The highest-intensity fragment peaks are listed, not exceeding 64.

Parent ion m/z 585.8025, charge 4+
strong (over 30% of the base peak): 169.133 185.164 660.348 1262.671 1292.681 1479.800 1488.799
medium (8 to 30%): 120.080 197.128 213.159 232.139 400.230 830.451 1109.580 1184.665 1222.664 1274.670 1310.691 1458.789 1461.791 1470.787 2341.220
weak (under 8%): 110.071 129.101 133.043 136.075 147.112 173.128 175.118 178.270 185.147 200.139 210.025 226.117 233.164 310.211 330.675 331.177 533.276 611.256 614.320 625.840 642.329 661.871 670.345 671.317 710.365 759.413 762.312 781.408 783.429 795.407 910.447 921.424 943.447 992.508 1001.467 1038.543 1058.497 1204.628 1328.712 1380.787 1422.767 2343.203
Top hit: FKDPNC(cam)VGTVLASRPHTLDGR
P(correct): 90%
Mods: carbamidomethylation on C6
Chemical formula: C100H162N32O31S
Mass error: +0.2 ppm
Explained intensity: 18%
Cleavages seen: 9 of 20
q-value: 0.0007
Organism: Mus musculus
Stretches of unproven order: F1-C6, T9-V10, S13-R14, P15-D19
Marked peaks: 110.07 is imm(H), 120.08 is imm(F), 133.04 is imm(C(cam)), 175.12 is y1, 232.14 is y2, 762.31 is b6, 795.41 is y7, 1038.54 is y9, 1109.58 is y10, 1222.66 is y11, 1422.77 is y13, 1461.79 is y14-H2O, 1479.80 is y14

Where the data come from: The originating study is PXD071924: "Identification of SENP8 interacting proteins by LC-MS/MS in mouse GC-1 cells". Sample species: Mus musculus. Conditions of this sample: strain: GC-1 spermatogonial cell line; material: cell lysate; extract: anti-Flag immunoprecipitation, in-gel digest. Protein digestion was performed with trypsin. What were the spectra measured on? Orbitrap Fusion Lumos. Processing: isotope clusters collapsed and converted to charge 1; other peaks left as measured.